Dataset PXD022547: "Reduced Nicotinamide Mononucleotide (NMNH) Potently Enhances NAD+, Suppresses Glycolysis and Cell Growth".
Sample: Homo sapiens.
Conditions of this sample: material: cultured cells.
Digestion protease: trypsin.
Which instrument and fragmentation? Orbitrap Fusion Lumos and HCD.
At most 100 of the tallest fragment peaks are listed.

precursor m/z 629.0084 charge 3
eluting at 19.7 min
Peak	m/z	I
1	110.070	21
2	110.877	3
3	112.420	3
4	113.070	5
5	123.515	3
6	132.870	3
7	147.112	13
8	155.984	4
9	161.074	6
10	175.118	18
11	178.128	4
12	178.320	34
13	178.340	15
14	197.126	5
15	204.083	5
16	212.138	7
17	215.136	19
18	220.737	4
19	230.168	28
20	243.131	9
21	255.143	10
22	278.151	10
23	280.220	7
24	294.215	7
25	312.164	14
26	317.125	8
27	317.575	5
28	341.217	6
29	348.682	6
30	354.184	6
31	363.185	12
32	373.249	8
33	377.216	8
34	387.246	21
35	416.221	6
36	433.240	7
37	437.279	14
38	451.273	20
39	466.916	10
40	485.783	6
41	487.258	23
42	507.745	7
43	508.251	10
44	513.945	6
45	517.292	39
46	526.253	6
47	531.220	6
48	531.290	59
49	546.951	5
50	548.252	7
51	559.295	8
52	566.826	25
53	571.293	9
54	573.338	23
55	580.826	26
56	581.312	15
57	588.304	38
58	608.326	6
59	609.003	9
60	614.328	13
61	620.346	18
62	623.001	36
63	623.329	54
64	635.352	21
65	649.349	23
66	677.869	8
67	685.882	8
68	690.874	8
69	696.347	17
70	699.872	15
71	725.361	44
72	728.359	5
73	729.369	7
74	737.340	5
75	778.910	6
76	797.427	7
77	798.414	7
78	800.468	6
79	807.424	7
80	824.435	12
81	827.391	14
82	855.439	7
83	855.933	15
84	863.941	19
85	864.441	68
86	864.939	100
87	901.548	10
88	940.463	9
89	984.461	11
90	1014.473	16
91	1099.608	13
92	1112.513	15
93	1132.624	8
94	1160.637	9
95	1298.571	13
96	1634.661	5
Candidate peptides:
* (+229.16)-K(+229.16)GEQC(+57.02)VHTASGPR 0.99
Modifications: a TMT 6/10/11-plex tag on the N-terminus, a TMT 6/10/11-plex tag on K1 and carbamidomethylation on C5 | Elemental formula: C73[13C]8H135N23[15N]2O24S | Monoisotopic mass: 1884.0042 Da | Share of listed intensity explained: 42% | Bond coverage: 11 of 12 | Protein match: Neurogenic locus notch homolog protein 2 (NOTCH2, Q04721) | Protein positions: 1353-1365 | Organism: Homo sapiens | Precursor neutral mass: 1884.003 Da
Labelled peaks: 175.12 (y1), 416.22 (y4), 487.26 (y5), 588.30 (y6), 725.36 (y7), 363.19 (y7²⁺), 824.44 (y8), 984.46 (y9), 1112.51 (y10), 1298.57 (y12), 294.22 (b1²⁺), 387.25 (b3²⁺), 901.55 (b4), 451.27 (b4²⁺), 531.29 (b5²⁺), 1160.64 (b6), 580.83 (b6²⁺), 649.35 (b7²⁺), 699.87 (b8²⁺), 778.91 (b10²⁺), 807.42 (b11²⁺), 255.14 (y2-NH3), 312.16 (y3-NH3), 354.18 (y7-H2O²⁺), 548.25 (y10-NH3²⁺), 690.87 (b8-H2O²⁺), 798.41 (b11-H2O²⁺), 623.00 (precursor-H2O³⁺), 623.33 (precursor-NH3³⁺), 110.07 (imm. H), 230.17 (intact tag)